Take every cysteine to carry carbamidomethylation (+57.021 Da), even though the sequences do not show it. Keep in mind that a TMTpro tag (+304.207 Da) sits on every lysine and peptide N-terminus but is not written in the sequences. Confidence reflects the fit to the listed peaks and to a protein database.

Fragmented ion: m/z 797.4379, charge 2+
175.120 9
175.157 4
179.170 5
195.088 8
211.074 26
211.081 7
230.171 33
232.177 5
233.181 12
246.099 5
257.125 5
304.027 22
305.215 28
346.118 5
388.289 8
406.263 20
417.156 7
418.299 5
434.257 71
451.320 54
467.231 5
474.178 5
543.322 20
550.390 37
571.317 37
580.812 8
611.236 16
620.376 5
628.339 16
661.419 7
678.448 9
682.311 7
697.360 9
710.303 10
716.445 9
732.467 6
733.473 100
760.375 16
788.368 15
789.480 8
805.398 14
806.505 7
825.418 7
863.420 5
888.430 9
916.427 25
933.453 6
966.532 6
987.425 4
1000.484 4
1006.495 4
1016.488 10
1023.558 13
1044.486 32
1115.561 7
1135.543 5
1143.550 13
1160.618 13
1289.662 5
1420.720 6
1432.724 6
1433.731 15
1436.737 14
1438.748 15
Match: EHGCQQVK
Confidence in the match: 0.99
Next best: none
Elemental formula: C55[13C]14H114N16[15N]4O20S
Calculated mass: 1592.8590 Da
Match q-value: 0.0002
Protein: Protein-glutamine gamma-glutamyltransferase 2 (Tgm2, Q9WVJ6)
Protein positions: 266-273
Precursor neutral mass: 1592.861 Da
Order not fixed by the main ion series: none
Assigned peaks: 434.26 = b1 | 451.32 = y1 | 571.32 = b2 | 550.39 = y2 | 1044.49 = b6 | 305.22 = cleaved tag | 916.43 = b5 | 406.26 = a1 | 543.32 = a2 | 628.34 = b3 | 760.38 = a4 | 788.37 = b4 | 1143.55 = b7 | 1160.62 = y7 | 1023.56 = y6 | 1016.49 = a6 | 678.45 = y3 | 888.43 = a5 | 195.09 = internal HG | 580.81 = y7++ | 789.48 = y4-NH3 | 806.51 = y4 | 417.16 = internal CQQ | 1115.56 = a7 | 661.42 = y3-NH3 | 966.53 = y5 | 474.18 = internal GCQQ | 346.12 = internal GCQ | 257.13 = internal QQ

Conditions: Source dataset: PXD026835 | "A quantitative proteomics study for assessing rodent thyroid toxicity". Taxonomy: Rattus norvegicus. Sample details: strain: Wistar (RjHan:WI), male; material: liver; fraction: 1. Proteins were cut into peptides with trypsin. MS2 spectra: HCD, acquired on Q Exactive HF.